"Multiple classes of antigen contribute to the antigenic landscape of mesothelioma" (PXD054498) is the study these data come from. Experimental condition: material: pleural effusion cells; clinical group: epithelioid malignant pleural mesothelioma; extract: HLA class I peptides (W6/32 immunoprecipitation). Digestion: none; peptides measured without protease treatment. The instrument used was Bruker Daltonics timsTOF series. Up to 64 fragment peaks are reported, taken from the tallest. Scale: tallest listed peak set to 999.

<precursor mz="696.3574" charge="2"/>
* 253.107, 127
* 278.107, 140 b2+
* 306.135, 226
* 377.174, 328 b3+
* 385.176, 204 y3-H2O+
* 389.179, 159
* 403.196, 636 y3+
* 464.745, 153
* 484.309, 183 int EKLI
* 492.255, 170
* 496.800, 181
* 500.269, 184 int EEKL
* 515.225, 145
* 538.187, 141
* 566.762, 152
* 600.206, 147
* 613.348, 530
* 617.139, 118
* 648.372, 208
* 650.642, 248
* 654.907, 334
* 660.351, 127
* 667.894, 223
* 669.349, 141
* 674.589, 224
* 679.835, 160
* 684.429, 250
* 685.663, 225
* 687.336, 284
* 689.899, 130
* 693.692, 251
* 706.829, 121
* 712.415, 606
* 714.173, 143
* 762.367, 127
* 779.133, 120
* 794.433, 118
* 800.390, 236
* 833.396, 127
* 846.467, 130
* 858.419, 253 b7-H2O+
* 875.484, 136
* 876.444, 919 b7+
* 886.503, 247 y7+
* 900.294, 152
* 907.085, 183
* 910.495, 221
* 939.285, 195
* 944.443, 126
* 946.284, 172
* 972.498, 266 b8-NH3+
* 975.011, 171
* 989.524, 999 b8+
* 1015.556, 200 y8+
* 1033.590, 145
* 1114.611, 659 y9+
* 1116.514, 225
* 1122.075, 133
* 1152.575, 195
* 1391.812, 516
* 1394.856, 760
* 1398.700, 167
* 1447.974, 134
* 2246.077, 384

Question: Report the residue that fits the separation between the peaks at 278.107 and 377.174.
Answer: The interval measures 99.067 and matches valine (V), residue mass 99.068.

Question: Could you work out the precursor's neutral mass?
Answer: 1390.700 Da, obtained as 2 × (m/z − 1.00728).

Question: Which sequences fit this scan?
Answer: NYVEEKLIPTW, 99%

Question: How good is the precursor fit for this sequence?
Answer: The calculated m/z equals 696.3639; accordingly, the error equals -9.3 ppm.

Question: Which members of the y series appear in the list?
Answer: y3, y7, y8 and y9.

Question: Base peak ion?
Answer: The signal at m/z 989.524 corresponds to b8+, namely the first 8 residues (NYVEEKLI), charge 1+.